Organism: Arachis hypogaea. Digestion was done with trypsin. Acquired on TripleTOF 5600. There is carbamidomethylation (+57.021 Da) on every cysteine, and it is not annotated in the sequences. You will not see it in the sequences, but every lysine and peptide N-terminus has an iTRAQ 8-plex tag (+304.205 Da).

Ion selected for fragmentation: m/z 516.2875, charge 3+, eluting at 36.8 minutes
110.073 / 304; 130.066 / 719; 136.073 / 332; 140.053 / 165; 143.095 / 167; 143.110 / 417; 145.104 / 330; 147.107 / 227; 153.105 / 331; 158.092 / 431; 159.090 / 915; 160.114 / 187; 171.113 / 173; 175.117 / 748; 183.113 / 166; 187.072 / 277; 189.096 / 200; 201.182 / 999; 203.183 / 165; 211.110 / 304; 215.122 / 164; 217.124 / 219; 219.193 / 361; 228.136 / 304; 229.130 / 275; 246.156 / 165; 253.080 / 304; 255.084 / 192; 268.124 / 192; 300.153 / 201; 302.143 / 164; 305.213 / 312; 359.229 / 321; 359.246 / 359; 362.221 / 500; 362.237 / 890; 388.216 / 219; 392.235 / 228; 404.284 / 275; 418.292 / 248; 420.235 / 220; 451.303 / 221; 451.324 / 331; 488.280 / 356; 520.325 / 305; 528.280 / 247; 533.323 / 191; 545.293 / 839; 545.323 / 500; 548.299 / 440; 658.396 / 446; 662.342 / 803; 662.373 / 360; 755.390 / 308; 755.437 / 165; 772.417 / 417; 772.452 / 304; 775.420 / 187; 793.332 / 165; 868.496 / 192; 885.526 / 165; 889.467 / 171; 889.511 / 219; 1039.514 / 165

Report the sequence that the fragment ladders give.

A neutral mass of 1545.841 Da follows from the precursor at m/z 516.2875 with charge 3+.

y series read C-terminus first; origin at water plus a proton (19.018):
y1 175.117: +156.099 = R
y2 246.156: +71.039 = A
y3 359.246: +113.090 = L/I
y4 488.280: +129.034 = E
y5 545.293: +57.013 = G
y6 658.396: +113.103 = L/I
y8 885.526: +227.130 = a gap, perhaps A + R, or L/I + N, or Q + V
Going from the last y ion to the whole peptide (MH+): 661.32 = an unassigned stretch

b ladder (N-terminus first), start = proton (1.007):
b1 362.237: +361.230 = G with the terminal +304.21
b2 548.299: +186.062 = W
b3 662.342: +114.043 = N
b4 775.420: +113.078 = L/I
b5 889.467: +114.047 = N

So the match is GWNLNLGELAR, and its mass works out to 1545.857 Da. The steps do not tell L from I, so the letters chosen there are not shown by the ladders.

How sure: 99%
Peaks accounted for:
y1-NH3: 158.09
imm. W: 159.09
int(LG): 171.11
y1: 175.12
int(GE): 187.07
y2-NH3: 229.13
y2: 246.16
int(LGE): 300.15
whole tag: 305.21
y3: 359.25
b1: 362.24
y4: 488.28
a2: 520.33
y5-NH3: 528.28
y5: 545.29
b2: 548.30
y6: 658.40
b3: 662.34
y7-NH3: 755.39
y7: 772.42
b4: 775.42
y8-NH3: 868.50
y8: 885.53
b5: 889.47